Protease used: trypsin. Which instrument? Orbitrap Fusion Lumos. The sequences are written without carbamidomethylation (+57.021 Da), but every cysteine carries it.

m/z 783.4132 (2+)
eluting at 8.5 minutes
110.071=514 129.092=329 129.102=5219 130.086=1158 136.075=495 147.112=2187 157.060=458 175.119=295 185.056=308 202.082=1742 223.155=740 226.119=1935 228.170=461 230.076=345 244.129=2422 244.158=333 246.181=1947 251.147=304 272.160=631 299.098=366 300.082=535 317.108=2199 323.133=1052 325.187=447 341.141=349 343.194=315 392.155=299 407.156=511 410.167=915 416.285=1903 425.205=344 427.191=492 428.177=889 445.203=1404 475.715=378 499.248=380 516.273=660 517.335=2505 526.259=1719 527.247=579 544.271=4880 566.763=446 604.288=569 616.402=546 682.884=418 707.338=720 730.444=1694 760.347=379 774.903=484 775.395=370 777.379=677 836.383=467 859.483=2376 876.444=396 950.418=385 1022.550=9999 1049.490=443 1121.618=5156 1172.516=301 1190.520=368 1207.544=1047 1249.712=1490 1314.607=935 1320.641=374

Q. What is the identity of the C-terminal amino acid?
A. Lysine, written K.

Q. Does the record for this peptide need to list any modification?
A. Nope.

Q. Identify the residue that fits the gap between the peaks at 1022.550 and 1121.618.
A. The interval measures 99.068 and matches valine (V), residue mass 99.068.

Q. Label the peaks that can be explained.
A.
147.112,y1 +K
246.181,y2 +V
416.285,y4 +GL
517.335,y5 +T
616.402,y6 +V
730.444,y7 +N
859.483,y8 +E
1022.550,y9 +Y
1121.618,y10 +V
1249.712,y11 +K
202.082,b2 +SN
317.108,b3 +D
445.203,b4 +K
544.271,b5 +V
707.338,b6 +Y
836.383,b7 +E
950.418,b8 +N
475.715,b8^2+
1049.490,b9 +V
1320.641,b12 +TGL
129.102,y1-H2O
130.086,y1-NH3
228.170,y2-H2O
185.056,b2-NH3
299.098,b3-H2O
300.082,b3-NH3
427.191,b4-H2O
428.177,b4-NH3
526.259,b5-H2O
527.247,b5-NH3
566.763,b10-H2O^2+
1190.520,b11-NH3
516.273,a5
774.903,p-NH3^2+
230.076,internal ND
244.129,internal DK
272.160,internal TGL
343.194,internal DKV
407.156,internal YEN
136.075,immonium Y

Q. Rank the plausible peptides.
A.
* SNDKVYENVTGLVK	99%

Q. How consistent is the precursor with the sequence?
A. The m/z should be 783.4121 in theory, so the error is +1.4 ppm.

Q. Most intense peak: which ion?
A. m/z 1022.550 is identified as y9, representing the last 9 residues (YENVTGLVK), charge 1+.

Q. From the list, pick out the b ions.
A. b2, b3, b4, b5, b6, b7, b8, b9 and b12.